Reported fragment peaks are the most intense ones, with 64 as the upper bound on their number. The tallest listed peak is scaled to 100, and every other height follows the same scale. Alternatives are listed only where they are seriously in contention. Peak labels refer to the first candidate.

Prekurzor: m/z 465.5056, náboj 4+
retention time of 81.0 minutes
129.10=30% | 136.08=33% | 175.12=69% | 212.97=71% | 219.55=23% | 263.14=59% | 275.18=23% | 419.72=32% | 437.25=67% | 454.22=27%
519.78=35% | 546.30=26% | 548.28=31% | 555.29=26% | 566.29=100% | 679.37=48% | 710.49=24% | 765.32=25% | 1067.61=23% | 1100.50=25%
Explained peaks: 175.12 = y1, 437.25 = y3, 566.29 = y4, 679.37 = y5, 419.72 = b7²⁺, 519.78 = b9²⁺, 555.29 = b10²⁺, 548.28 = y4-H2O, 546.30 = b10-H2O²⁺, 263.14 = internal YV, 136.08 = Y immonium
Candidate peptides:
  KIHTETQLSAALEYVR (90%)
Molecular formula: C82H135N23O26; Calculated mass: 1857.9949 Da; Mass error: -0.8 ppm; Share of listed intensity explained: 66%; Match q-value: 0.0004; Protein: Glutamine--tRNA ligase (QARS1, Q3MHH4); Protein's organism: Bos taurus; Neutral mass: 1857.993 Da; Order not shown by the fragments: K1-Q7, L8-S9, Y14-V15

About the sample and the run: Source organism: Bos taurus. Sample conditions: strain: German Holstein; material: kidney cortex and medulla; medium: total mixed ration, 15% crude protein. Protease used: trypsin. Tandem mass spectra were obtained on Q Exactive HF.